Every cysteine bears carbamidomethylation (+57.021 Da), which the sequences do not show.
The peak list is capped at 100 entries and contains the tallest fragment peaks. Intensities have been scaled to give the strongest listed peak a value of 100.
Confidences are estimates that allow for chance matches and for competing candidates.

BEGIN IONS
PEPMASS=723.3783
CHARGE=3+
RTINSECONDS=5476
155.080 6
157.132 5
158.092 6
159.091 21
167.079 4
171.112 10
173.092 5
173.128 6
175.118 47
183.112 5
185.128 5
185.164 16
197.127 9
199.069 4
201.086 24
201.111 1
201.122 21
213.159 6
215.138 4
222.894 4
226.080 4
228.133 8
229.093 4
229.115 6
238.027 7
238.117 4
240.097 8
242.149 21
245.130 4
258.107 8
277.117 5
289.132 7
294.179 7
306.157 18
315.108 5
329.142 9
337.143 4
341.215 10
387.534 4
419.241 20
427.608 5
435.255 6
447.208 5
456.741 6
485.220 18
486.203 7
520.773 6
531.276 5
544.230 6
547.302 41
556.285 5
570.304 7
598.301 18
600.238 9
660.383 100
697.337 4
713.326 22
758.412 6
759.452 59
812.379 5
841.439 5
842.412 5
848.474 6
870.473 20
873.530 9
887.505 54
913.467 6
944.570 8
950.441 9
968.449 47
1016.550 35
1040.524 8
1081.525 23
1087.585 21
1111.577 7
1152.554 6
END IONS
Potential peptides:
- IGGPCLDPTGLAEQVIQIMR: 0.99
Elemental formula: C93H158N26O29S2 | Share of listed intensity explained: 78% | Bonds covered: 15 of 19 | From protein: Beta-adaptin appendage C-terminal subdomain domain-containing protein (AP4beta, B7G374) | Location: 782-801 | Measured neutral mass: 2167.113 Da | Residues the ladder does not order: I1-G2, P4-C5, P8-G10
Peak annotations: 155.080: int GP, 157.132: int LA-CO, 158.092: y1-NH3, 171.112: b2, 173.092: int AE-CO, 175.118: y1, 185.128: int LA, 185.164: int VI-CO, 201.086: int AE, 201.122: int LD-CO, 213.159: int VI, 228.133: b3, 229.115: int LD, 240.097: int EQ-H2O, 242.149: int IQ, 245.130: int IM, 258.107: int EQ, 289.132: y2-NH3, 306.157: y2, 329.142: int AEQ, 341.215: int QVI, 419.241: y3, 485.220: b5, 486.203: int PCLD, 547.302: y4, 570.304: a6, 598.301: b6, 660.383: y5, 713.326: b7, 759.452: y6, 870.473: y7-NH3, 887.505: y7, 913.467: y16-H2O++, 950.441: b10-H2O, 968.449: b10, 1016.550: y8, 1081.525: b11, 1087.585: y9, 1152.554: b12

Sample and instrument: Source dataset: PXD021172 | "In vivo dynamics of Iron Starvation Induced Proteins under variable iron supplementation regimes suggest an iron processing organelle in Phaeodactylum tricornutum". organism=Phaeodactylum tricornutum. The sample: material: cells. Proteins were subjected to digestion with trypsin. MS used: Q Exactive Plus.